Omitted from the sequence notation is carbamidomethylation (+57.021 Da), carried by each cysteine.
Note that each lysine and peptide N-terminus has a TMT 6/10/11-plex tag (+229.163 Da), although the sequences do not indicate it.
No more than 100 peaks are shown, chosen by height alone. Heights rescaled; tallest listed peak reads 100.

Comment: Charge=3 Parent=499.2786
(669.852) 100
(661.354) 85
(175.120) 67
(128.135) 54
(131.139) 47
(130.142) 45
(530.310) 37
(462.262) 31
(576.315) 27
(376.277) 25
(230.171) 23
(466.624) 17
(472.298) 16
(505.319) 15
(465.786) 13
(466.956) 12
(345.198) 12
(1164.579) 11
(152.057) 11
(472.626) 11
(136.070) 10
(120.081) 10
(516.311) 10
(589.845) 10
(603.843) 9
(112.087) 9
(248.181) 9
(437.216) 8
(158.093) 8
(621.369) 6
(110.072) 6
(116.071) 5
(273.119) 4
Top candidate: DLDKEFDR
Assignment confidence: 0.99
PTMs: only the fixed ones; Precursor error: +3.7 ppm; Cleavages seen: 6 of 7; From protein: Probable helicase senataxin (SETX, Q7Z333); Species: Homo sapiens; Measured neutral mass: 1494.814 Da
Annotated peaks: immonium R-NH3 at 112.087, immonium F at 120.081, reporter ion at 128.135, reporter ion at 130.142, reporter ion at 131.139, y1-NH3 at 158.093, y1 at 175.120, tag ion at 230.171, y2-NH3 at 273.119, b1 at 345.198, y3 at 437.216, y5^2 at 462.262, b4^2 at 465.786, b5^2 at 530.310, y7^2 at 576.315, b6^2 at 603.843, b7^2 at 661.354

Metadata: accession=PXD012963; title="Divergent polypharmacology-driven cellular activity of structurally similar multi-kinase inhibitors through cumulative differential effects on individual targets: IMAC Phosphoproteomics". The sample was taken from Homo sapiens. Conditions of this sample: strain: NCI-H1155; material: cells; health: lung cancer cell line; dose: 1 µM; time: 3 h; extract: IMAC phosphopeptide enrichment; tmt channels: DMSO vehicle, foretinib, cabozantinib (duplicates each). The digest was prepared with trypsin. Run on Q Exactive.